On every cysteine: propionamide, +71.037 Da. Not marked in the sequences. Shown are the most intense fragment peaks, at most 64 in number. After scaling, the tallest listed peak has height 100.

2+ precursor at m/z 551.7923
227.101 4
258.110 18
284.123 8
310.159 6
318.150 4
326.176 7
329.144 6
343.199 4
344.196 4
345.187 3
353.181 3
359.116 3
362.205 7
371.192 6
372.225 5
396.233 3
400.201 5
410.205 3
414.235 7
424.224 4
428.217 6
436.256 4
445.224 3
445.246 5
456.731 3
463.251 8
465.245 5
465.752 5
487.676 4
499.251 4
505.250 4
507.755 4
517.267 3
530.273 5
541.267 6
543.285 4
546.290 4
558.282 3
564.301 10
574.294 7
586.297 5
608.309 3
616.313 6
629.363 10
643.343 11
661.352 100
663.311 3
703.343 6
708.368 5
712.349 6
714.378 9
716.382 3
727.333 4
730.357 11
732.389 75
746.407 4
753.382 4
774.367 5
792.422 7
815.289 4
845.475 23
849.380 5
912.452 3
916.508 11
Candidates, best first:
- GEALAPTTQSK - 99%
Formula: C46H79N13O18
Matched intensity: 60%
Bonds covered: 7 of 10
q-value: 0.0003
Species: Homo sapiens
Stretches of unproven order: G1-E2, Q9-K11
Fragment annotation: 362.205 (y3 +QSK), 463.251 (y4 +T), 564.301 (y5 +T), 661.352 (y6 +P), 732.389 (y7 +A), 845.475 (y8 +L), 916.508 (y9 +A), 258.110 (b3 +GEA), 371.192 (b4 +L), 344.196 (y3-H2O), 445.246 (y4-H2O), 546.290 (y5-H2O), 643.343 (y6-H2O), 714.378 (y7-H2O), 414.235 (y8-H2O^2), 353.181 (b4-H2O), 424.224 (b5-H2O), 343.199 (a4), 543.285 (p-NH3^2), 428.217 (PTTQ internal)

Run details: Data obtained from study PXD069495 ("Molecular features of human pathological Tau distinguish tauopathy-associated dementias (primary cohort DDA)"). Organism(s): Homo sapiens. Sample details: material: cerebral cortex; clinical group: chronic traumatic encephalopathy; extract: sarkosyl-insoluble fraction. Proteins were digested with trypsin. For these measurements the instrument was timsTOF Pro.